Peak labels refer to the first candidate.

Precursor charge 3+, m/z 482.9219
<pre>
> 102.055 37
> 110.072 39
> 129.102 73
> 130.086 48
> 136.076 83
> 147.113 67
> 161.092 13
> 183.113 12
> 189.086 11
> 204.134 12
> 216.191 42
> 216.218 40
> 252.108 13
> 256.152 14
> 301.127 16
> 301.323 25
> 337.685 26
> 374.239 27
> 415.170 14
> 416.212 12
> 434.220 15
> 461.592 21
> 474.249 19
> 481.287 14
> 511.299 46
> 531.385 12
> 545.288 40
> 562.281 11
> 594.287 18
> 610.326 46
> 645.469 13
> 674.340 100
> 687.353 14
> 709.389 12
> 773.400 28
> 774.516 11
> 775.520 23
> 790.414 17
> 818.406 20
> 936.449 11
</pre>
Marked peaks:
mz,ion
674.340,b6+
136.076,Y immonium
129.102,y1-H2O+
147.113,y1+
130.086,y1-NH3+
511.299,y4+
545.288,b5+
110.072,H immonium
102.055,E immonium
773.400,b7+
374.239,y3+
337.685,y5++
461.592,precursor-CH4SO+++
474.249,b4+
594.287,b10++
301.127,YH internal
256.152,y4++
415.170,YHN internal
481.287,b5-CH4SO+
252.108,HN internal
936.449,b8+
Candidates, best first:
* M[Oxidation]RIGAEVYHNLK 99%
PTMs: oxidation on M1; Precursor mass error: -0.7 ppm; Precursor neutral mass: 1445.744 Da; Cleavage: one end was not made by the enzyme; Order not shown by the fragments: M1-G4

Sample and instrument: The sample material stems from Mus musculus. The sample: strain: C57BL/10J; extract: SDS lysate, MED FASP LysC and trypsin digest. Enzyme used for proteolysis: trypsin. Acquired on Q Exactive HF with HCD.